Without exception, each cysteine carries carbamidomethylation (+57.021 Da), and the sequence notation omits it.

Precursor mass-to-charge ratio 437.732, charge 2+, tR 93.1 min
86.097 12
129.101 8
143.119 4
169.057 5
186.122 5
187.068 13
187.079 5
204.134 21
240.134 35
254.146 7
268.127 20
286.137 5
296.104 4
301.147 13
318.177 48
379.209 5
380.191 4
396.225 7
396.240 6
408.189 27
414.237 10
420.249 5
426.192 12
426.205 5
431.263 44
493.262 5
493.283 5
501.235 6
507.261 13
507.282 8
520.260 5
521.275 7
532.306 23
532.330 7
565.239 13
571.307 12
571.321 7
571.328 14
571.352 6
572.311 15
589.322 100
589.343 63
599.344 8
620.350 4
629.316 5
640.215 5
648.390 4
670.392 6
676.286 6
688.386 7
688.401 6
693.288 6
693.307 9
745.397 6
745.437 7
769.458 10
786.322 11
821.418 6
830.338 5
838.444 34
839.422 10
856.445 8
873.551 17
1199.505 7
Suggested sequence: EGVGTINGK (confidence 99%)
Theoretical neutral mass: 873.4556 Da | Explained intensity: 44% | Bond coverage: 6 of 8 | Taxon: Helicobacter pylori
Explained peaks: y6 = 589.322 | y3 = 318.177 | y4 = 431.263 | y5 = 532.306 | y2 = 204.134 | b3-H2O = 268.127 | y6-NH3 = 572.311 | y3-NH3 = 301.147 | b2 = 187.068 | b5-H2O = 426.192 | immonium L/I = 86.097 | y4-NH3 = 414.237 | y1-H2O = 129.101 | y6-H2O = 571.321 | y7 = 688.401 | y7-H2O = 670.392 | y2-H2O = 186.122 | b3 = 286.137

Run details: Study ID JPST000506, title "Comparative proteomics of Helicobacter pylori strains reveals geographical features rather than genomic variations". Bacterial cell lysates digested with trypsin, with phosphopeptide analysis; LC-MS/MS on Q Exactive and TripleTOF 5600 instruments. Conditions of this sample: organism: Helicobacter pylori. Digestion: trypsin.